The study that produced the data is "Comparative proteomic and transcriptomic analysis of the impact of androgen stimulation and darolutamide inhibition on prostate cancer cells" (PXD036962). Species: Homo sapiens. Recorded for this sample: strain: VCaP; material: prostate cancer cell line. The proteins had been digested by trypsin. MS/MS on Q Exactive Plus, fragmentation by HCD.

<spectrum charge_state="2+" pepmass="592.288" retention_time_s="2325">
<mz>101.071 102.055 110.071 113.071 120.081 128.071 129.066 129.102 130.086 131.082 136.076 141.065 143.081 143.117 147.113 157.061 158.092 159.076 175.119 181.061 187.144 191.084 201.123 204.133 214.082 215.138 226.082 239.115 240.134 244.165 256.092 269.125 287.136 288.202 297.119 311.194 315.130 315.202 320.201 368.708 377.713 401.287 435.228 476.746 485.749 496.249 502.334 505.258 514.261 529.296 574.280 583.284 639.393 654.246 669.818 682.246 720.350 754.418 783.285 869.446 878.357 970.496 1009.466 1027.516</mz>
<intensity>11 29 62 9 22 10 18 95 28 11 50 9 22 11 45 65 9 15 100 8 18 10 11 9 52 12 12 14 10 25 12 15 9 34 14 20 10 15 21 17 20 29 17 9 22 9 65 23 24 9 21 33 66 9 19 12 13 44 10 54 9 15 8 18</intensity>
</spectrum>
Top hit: [Formyl]-GAGTDDHTLIR
Assignment confidence: 90%
Alternatives: nothing close
Chemical formula: C48H78N16O19
Backbone bonds with an ion: 9 of 10
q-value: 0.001
Taxon: Homo sapiens
Labelled peaks:
| m/z | ion |
|---|---|
| 175.119 | y1 |
| 288.202 | y2 |
| 401.287 | y3 |
| 502.334 | y4 |
| 639.393 | y5 |
| 320.201 | y5++ |
| 754.418 | y6 |
| 377.713 | y6++ |
| 869.446 | y7 |
| 435.228 | y7++ |
| 970.496 | y8 |
| 485.749 | y8++ |
| 1027.516 | y9 |
| 514.261 | y9++ |
| 157.061 | b2 |
| 214.082 | b3 |
| 315.130 | b4 |
| 682.246 | b7 |
| 783.285 | b8 |
| 1009.466 | b10 |
| 158.092 | y1-NH3 |
| 311.194 | y5-H2O++ |
| 368.708 | y6-H2O++ |
| 476.746 | y8-H2O++ |
| 505.258 | y9-H2O++ |
| 297.119 | b4-H2O |
| 878.357 | b9-H2O |
| 129.066 | a2 |
| 287.136 | a4 |
| 654.246 | a7 |
| 583.284 | precursor-H2O++ |
| 131.082 | internal GT-CO |
| 141.065 | internal GT-H2O |
| 159.076 | internal GT |
| 187.144 | internal TL-CO |
| 215.138 | internal TL |
| 239.115 | internal HT |
| 110.071 | imm(H) |